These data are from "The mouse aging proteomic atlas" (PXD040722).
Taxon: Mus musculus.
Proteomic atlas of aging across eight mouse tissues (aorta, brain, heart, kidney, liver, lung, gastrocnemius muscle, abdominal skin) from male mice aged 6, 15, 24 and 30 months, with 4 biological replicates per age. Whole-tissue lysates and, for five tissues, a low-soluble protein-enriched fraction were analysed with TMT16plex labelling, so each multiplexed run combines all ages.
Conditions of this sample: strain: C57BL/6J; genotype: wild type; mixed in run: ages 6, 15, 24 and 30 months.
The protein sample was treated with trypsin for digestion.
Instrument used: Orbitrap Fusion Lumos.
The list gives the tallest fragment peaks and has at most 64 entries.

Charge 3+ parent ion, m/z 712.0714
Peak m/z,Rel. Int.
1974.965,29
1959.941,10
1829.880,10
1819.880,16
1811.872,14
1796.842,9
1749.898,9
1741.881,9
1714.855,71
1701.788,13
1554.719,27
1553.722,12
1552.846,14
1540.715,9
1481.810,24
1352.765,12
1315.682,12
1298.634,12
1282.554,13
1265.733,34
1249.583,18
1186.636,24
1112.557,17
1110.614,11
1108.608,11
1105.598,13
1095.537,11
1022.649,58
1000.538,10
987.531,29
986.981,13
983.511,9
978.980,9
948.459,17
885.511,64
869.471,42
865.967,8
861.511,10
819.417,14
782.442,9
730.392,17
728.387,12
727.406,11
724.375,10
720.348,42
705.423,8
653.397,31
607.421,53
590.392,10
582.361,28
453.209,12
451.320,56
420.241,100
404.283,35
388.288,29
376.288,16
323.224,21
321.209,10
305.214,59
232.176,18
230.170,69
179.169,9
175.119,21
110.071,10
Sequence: [TMTpro]-VK[TMTpro]ADQDSEAMK[TMTpro]
ID confidence: secure, 99%
Molecular formula: C73[13C]21H159N17[15N]6O29S; Bonds covered: 7 of 10; Observed mass: 2133.192 Da
Ions assigned:
| m/z | ion |
|---|---|
| 451.32 | y1 |
| 582.36 | y2 |
| 653.40 | y3 |
| 782.44 | y4 |
| 869.47 | y5 |
| 1112.56 | y7 |
| 865.97 | y10²⁺ |
| 404.28 | b1 |
| 1022.65 | b4 |
| 1265.73 | b6 |
| 1352.77 | b7 |
| 1481.81 | b8 |
| 1552.85 | b9 |
| 1095.54 | y7-NH3 |
| 376.29 | a1 |
| 305.21 | tag ion |